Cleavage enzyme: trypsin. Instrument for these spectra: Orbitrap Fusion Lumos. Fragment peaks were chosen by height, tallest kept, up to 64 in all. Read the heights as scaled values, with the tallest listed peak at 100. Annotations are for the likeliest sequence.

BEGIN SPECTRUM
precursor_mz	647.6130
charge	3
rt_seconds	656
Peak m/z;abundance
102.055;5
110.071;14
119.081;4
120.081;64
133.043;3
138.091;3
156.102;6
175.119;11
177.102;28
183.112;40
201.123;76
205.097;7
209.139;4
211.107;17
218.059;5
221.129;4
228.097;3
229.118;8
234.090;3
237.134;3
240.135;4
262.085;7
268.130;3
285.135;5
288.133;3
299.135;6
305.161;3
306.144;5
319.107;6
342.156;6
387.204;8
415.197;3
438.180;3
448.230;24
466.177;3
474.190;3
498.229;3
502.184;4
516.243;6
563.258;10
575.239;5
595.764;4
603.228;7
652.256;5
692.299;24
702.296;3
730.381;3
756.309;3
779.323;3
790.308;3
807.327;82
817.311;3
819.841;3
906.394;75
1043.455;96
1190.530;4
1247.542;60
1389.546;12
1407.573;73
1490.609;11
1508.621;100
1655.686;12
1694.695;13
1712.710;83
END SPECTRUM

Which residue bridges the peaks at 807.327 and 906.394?
Gap of 99.067 observed, consistent with residue mass 99.068 for valine (V).

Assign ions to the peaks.
175.119 → y1
448.230 → y3
563.258 → y4
692.299 → y5
807.327 → y6
906.394 → y7
1043.455 → y8
1190.530 → y9
595.764 → y9^2
1247.542 → y10
1407.573 → y11
1508.621 → y12
1655.686 → y13
1712.710 → y14
229.118 → b2
790.308 → y6-17
1490.609 → y12-18
819.841 → y13-17^2
1694.695 → y14-18
211.107 → b2-18
268.130 → b3-18
415.197 → b4-18
516.243 → b5-18
102.055 → a1
201.123 → a2
177.102 → int GF-28
205.097 → int GF
209.139 → int HV-28
218.059 → int C(+57.02)G
234.090 → int TC(+57.02)-28
237.134 → int HV
262.085 → int TC(+57.02)
285.135 → int FH
288.133 → int GFT-18
306.144 → int GFT
319.107 → int TC(+57.02)G
342.156 → int GFH
466.177 → int GFTC(+57.02)
502.184 → int C(+57.02)GFH
110.071 → immonium H
120.081 → immonium F
133.043 → immonium C(cam)

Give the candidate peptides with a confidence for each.
EVGFTC(+57.02)GFHVDEDC(+57.02)LR
Probability: 99%
Could also be: none found

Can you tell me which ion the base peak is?
m/z 1508.621 is labelled y12, which refers to the last 12 residues (TCGFHVDEDCLR), charge 1+.

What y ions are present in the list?
y1, y3, y4, y5, y6, y7, y8, y9, y10, y11, y12, y13 and y14.

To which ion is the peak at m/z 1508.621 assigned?
The ion observed at m/z 1508.621 is y12. It represents the last 12 residues (TCGFHVDEDCLR), charge 1+.